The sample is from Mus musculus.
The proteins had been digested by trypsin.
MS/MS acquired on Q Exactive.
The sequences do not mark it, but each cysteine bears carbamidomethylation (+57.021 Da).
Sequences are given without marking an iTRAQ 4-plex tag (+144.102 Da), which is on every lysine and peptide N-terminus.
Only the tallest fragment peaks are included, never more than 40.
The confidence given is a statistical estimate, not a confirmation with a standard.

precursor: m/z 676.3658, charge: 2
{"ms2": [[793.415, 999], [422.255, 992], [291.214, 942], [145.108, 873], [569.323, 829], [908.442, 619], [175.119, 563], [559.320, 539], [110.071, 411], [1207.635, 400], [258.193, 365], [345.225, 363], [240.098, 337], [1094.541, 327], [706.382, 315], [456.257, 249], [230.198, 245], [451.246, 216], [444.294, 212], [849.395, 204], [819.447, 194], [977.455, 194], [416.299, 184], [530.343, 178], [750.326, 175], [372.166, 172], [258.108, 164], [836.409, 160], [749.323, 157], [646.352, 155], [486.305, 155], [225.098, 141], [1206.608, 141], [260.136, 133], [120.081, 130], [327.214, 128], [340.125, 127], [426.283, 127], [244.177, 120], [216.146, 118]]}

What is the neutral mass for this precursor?
The m/z less the proton mass (1.00728), all multiplied by 2, is 1350.717 Da.

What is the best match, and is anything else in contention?
LSVN(+0.98)SHFMK
Match probability: 99%

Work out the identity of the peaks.
110.071 H immonium, 120.081 F immonium, 145.108 tag ion, 225.098 int. SH, 230.198 a1, 258.193 b1, 291.214 y1, 327.214 b2-H2O, 340.125 int. N(+0.98)SH, 345.225 b2, 372.166 int. SHF, 416.299 a3, 422.255 y2, 426.283 b3-H2O, 444.294 b3, 559.320 b4, 569.323 y3, 646.352 b5, 706.382 y4, 793.415 y5, 908.442 y6, 1094.541 y8

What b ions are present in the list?
b1, b2, b3, b4 and b5.

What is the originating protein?
Acyl carrier protein, mitochondrial (Ndufab1, Q9CR21), residues 98 to 106.

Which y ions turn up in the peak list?
y1, y2, y3, y4, y5, y6 and y8.

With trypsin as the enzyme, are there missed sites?
There are none.